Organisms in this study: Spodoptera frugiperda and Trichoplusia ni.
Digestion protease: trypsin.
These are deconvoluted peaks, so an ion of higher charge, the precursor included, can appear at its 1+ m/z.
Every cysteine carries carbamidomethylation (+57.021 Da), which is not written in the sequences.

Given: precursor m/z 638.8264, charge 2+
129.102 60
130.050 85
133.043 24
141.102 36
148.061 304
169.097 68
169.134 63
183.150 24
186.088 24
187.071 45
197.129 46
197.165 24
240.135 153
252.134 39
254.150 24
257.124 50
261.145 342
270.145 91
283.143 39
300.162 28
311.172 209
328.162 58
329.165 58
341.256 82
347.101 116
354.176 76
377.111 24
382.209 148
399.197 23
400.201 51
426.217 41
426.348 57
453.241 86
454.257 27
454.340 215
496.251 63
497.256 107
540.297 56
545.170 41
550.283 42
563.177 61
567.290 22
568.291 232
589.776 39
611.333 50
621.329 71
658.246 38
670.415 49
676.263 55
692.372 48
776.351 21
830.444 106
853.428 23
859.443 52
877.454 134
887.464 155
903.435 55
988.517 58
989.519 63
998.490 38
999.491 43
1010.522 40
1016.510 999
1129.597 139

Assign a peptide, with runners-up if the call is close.
KLVISECGELE (prob. 0.99)

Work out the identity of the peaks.
148.061,y1
261.145,y2
341.256,b3
454.340,b4
670.415,b6
830.444,b7
887.464,b8
1016.510,b9
1129.597,b10
130.050,y1-H2O
998.490,b9-H2O
999.491,b9-NH3
426.348,a4
988.517,a9
187.071,GE internal
347.101,ECG internal
377.111,SEC internal
133.043,Imm-C(cam)
989.519,a9 isotope

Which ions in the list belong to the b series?
b3, b4, b6, b7, b8, b9 and b10.

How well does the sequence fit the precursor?
Calc. m/z 638.8263, error +0.2 ppm.

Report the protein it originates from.
Peptidyl-prolyl cis-trans isomerase (LOC113501931, A0A7E5WFY9, Trichoplusia ni), residues 193 to 203.